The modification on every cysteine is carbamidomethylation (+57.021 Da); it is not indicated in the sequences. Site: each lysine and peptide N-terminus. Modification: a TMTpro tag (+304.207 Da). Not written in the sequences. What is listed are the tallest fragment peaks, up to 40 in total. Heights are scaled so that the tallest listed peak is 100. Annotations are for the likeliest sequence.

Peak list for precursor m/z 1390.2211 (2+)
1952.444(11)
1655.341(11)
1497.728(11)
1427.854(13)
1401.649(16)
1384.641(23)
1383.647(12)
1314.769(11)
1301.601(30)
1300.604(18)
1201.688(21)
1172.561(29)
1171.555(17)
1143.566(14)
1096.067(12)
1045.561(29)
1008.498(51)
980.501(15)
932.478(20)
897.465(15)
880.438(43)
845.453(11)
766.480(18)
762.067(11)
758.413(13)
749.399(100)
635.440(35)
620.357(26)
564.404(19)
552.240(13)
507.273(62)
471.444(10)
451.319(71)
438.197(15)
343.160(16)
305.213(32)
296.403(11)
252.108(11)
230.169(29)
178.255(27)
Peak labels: 305.21 = cleaved tag | 451.32 = y1 | 507.27 = b2 | 564.40 = y2 | 620.36 = b3 | 635.44 = y3 | 749.40 = b4 | 766.48 = y4 | 880.44 = b5 | 980.50 = a6 | 1008.50 = b6 | 1143.57 = a7 | 1171.56 = b7 | 1300.60 = b8 | 1383.65 = b9-H2O | 1401.65 = b9
Putative peptide: SDLEMQYETLQEELMALK, probability 99%
Chemical formula: C109[13C]14H201N23[15N]4O40S2
Mass error: -1.4 ppm

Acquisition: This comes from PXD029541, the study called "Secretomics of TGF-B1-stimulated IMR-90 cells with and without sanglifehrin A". Sample from Homo sapiens. Sample conditions: strain: IMR-90; material: lung fibroblast culture supernatant (secretome); method: TMT multiplexed, Orbitrap Fusion Lumos; extract: tryptic peptides. The sample was digested using trypsin.